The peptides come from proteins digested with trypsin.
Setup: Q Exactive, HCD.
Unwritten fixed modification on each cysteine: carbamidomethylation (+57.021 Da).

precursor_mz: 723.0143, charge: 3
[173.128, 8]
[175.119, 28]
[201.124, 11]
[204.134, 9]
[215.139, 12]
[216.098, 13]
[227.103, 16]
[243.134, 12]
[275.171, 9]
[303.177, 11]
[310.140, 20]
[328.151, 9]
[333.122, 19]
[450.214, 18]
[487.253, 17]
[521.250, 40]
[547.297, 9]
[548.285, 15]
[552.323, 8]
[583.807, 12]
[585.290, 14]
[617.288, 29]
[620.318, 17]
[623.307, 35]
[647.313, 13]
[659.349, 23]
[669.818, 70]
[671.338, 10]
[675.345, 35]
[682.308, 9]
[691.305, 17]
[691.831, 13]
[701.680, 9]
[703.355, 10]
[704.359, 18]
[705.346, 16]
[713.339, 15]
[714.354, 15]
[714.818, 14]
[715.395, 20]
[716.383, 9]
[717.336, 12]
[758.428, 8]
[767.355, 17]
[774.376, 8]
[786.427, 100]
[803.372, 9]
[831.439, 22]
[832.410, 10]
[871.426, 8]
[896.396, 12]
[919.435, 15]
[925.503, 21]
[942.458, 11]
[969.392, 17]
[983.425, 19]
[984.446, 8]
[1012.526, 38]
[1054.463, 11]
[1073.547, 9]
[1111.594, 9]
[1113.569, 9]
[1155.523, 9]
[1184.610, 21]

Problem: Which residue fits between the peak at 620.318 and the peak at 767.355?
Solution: For a gap of 147.037, the match is methionine (M) with oxidation, with residue mass 147.035.

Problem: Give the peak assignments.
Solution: {"y1 +R": 175.119, "y2 +Q": 303.177, "y3 +M[+15.9949]": 450.214, "y4 +A": 521.250, "y5 +V": 620.318, "y6 +M[+15.9949]": 767.355, "y7 +E": 896.396, "y8 +S": 983.425, "y9 +A": 1054.463, "y10 +T": 1155.523, "y12++ +PE": 691.305, "b5": 552.323, "b6 +Y": 715.395, "b7 +A": 786.427, "b9 +PE": 1012.526, "b10 +T": 1113.569, "b11 +A": 1184.610, "y6-CH4SO": 703.355, "y8-CH4SO": 919.435, "y12-H2O++": 682.308, "b10-H2O++": 548.285, "b11-H2O++": 583.807, "b13-H2O++": 691.831, "a7": 758.428, "precursor-CH4SO+++": 701.680, "precursor-NH3+++": 717.336, "internal PE": 227.103, "internal PET-H2O": 310.140, "internal PET": 328.151}

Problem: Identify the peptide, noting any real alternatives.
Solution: RPQAVYAPETASEM[+15.9949]VAM[+15.9949]QR
Match probability: 99%

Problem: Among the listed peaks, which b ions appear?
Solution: b5, b6, b7, b9, b10 and b11.